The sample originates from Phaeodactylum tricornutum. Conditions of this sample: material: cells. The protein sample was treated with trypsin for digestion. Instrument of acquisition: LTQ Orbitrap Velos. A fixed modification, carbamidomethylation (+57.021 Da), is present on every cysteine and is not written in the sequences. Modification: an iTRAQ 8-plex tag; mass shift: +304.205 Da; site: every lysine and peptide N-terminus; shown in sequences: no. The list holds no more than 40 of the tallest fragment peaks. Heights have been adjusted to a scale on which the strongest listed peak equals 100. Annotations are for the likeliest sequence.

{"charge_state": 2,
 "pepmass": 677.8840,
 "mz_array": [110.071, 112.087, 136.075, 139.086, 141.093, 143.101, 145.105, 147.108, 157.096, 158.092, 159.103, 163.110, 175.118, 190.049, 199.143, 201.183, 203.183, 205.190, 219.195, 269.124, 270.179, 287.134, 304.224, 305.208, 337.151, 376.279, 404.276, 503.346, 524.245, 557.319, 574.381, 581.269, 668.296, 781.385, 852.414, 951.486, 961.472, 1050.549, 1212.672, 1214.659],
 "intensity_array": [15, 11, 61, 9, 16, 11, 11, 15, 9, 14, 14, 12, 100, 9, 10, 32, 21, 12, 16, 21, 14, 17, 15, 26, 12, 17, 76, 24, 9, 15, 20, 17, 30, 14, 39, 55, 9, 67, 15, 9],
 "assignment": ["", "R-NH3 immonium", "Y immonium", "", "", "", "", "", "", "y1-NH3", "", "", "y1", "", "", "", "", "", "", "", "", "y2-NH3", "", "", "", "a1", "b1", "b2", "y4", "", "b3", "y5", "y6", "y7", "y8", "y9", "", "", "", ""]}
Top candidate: VVALSGGYER
Assignment confidence: confident, 99%
Mods: only the fixed ones; Molecular formula: C53[13C]7H99N16[15N]O18; Mass error: -1.8 ppm; Source protein: fructose-bisphosphate aldolase (Fba4, B7FRC1); Protein positions: 238-247; Order not shown by the fragments: G7-E9